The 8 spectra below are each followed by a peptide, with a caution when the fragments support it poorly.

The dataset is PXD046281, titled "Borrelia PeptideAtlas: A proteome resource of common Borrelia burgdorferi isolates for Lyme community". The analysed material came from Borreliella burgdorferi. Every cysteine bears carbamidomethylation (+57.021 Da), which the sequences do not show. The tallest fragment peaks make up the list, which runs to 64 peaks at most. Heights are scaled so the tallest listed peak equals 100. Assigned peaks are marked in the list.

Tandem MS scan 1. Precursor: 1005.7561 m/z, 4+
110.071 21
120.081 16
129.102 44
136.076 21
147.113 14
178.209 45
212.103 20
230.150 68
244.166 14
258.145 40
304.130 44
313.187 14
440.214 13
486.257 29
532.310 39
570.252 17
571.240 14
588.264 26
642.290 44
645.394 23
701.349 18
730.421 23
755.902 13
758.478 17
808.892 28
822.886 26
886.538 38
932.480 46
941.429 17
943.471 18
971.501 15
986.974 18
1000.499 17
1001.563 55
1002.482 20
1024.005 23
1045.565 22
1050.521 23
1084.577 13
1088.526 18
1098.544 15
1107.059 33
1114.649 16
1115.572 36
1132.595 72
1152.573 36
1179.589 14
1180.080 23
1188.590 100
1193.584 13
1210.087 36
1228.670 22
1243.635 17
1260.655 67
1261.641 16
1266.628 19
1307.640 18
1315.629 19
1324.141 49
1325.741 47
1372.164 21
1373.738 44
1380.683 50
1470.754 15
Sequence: no confident match

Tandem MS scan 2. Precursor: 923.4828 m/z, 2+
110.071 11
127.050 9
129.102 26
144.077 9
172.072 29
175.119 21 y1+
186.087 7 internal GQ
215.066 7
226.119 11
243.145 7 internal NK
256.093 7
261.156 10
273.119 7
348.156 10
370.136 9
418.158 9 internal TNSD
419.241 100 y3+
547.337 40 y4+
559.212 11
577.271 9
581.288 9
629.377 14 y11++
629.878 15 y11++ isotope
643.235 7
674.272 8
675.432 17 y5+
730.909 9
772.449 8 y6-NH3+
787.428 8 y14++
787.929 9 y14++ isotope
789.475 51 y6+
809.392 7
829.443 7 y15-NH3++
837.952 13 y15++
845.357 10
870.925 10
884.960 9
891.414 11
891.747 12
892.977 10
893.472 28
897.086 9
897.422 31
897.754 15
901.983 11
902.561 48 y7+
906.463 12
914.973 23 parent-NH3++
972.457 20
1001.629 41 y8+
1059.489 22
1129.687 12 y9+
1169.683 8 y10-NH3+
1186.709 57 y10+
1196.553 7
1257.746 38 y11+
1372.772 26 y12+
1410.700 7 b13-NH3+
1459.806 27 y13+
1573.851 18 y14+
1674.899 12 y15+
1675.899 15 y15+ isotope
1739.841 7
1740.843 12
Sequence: (+42.01)-Q(+0.98)TNSDAGQVINKKPFR - likely or (+42.01)-QTNSDAGQVINKKPFR as its M+1 isotope - long shot

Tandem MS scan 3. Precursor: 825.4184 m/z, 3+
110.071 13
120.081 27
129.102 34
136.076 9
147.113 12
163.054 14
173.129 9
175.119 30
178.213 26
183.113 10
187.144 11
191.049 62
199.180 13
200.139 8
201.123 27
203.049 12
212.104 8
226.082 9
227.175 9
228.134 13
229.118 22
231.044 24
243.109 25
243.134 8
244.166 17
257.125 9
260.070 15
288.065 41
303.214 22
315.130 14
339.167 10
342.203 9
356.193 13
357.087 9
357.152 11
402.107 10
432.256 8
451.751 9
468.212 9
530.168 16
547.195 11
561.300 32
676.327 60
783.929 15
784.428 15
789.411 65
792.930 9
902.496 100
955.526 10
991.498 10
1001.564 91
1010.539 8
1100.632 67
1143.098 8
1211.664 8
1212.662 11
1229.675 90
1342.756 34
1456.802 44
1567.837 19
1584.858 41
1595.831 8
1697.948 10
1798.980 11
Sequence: unknown

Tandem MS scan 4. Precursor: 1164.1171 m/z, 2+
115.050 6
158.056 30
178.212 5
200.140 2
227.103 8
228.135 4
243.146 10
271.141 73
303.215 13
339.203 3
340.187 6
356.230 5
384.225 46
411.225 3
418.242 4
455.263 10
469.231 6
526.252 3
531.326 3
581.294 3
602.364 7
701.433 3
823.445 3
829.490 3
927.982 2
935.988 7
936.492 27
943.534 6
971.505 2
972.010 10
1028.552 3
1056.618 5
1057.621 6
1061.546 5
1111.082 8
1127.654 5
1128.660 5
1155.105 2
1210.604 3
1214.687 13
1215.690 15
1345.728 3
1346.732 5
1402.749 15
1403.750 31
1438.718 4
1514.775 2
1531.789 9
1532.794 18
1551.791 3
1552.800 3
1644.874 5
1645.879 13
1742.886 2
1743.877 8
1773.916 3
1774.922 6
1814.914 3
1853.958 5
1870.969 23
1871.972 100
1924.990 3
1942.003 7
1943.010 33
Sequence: no reliable match

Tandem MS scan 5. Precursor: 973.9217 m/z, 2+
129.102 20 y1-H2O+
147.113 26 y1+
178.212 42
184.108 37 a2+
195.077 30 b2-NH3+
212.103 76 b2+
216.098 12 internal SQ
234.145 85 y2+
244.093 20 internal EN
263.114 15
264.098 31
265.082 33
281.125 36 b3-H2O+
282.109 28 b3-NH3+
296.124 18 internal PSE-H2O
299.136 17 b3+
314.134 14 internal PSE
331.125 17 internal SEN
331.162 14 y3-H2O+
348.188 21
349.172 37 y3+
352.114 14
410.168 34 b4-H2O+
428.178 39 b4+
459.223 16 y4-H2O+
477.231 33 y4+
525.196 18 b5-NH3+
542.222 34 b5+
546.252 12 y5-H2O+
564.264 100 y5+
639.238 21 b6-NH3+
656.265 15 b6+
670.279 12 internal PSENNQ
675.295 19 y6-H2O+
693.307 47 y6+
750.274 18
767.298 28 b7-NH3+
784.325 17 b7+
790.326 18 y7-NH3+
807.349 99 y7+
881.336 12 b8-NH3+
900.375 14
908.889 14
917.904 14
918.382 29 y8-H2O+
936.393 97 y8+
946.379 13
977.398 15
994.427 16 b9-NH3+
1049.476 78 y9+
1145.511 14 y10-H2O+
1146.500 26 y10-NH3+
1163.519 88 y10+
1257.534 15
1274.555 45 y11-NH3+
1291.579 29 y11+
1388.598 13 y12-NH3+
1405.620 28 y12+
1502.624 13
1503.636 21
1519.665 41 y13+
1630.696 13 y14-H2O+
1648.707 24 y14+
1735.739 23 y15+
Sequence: NPSENNQNLENESQN(+0.98)SK - very likely or NPSENNQNLENESQ(+0.98)NSK - long shot
Modified residues: deamidation on N15
Bonds covered: 15 of 16

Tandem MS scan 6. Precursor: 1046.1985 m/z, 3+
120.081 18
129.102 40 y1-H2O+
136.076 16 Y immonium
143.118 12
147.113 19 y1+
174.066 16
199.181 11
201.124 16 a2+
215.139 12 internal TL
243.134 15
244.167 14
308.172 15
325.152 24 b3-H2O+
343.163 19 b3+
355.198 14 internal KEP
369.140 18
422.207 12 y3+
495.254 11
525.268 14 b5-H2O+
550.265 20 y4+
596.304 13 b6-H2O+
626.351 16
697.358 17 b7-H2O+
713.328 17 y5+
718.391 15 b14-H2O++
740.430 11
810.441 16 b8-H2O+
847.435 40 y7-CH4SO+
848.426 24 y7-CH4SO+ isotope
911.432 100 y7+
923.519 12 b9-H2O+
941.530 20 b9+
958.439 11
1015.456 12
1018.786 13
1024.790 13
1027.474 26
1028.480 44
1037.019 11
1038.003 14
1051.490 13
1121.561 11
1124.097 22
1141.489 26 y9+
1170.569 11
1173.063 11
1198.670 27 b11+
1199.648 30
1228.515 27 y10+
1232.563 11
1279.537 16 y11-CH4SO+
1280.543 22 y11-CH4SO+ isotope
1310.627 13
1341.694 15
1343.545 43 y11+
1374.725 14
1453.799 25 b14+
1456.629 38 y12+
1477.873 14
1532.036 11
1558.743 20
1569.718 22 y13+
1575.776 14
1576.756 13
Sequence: EVNLSATLIKEPSAIIIDSN(+0.98)DPTYQM(+15.99)QK as its M+1 isotope - near certain
Modified residues: deamidation on N20 and oxidation on M26
Bonds covered: 14 of 27

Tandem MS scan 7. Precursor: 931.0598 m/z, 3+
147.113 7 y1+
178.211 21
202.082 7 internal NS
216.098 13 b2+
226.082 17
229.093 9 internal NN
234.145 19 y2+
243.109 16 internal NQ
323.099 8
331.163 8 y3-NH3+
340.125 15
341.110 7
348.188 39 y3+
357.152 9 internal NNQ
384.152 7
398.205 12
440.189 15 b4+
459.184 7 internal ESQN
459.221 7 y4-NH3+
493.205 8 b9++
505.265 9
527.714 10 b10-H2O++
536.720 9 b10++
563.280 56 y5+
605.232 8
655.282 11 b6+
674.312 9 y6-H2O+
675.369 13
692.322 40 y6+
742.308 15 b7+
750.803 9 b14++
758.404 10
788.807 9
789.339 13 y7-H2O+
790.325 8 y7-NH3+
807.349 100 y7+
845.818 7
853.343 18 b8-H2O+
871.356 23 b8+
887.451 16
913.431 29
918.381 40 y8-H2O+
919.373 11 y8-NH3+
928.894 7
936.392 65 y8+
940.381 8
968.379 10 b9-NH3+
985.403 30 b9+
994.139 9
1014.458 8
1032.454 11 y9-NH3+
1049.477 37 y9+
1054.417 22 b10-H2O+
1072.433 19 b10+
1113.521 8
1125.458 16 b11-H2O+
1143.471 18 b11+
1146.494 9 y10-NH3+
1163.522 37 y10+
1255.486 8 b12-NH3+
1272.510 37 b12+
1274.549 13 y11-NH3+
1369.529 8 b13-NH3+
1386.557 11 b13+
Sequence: TNSHTNSENSAENNQNLEN(+0.98)ESQNSK - near certain
Modified residues: deamidation on N19
Bonds covered: 20 of 24

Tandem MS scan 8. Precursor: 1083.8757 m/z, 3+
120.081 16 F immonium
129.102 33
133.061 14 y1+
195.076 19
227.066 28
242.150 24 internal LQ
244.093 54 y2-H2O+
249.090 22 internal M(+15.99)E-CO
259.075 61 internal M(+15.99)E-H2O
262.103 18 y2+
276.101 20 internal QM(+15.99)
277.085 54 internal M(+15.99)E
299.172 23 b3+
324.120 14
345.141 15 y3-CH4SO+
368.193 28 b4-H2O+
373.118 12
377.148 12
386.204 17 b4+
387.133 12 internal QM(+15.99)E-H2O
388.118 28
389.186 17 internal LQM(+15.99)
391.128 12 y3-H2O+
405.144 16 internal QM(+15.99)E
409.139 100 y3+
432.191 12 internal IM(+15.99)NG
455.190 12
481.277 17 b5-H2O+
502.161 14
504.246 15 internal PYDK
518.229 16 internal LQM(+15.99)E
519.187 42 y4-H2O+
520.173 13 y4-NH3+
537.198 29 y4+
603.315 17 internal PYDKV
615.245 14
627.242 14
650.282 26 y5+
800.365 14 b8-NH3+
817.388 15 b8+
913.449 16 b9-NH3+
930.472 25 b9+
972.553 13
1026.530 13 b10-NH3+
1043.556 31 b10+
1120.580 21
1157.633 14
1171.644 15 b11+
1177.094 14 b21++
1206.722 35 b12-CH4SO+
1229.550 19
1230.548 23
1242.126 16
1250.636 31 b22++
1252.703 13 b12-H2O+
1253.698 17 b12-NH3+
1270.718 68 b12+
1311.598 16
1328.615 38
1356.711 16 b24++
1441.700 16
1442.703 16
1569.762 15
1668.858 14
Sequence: IGQSIM(+15.99)NGIIKVPYDKVSYDN(+0.98)FVLQM(+15.99)EN as its M+1 isotope - likely or IGQSIM(+15.99)NGIIKVPYDKVSYDNFVLQM(+15.99)EN as its M+2 isotope - long shot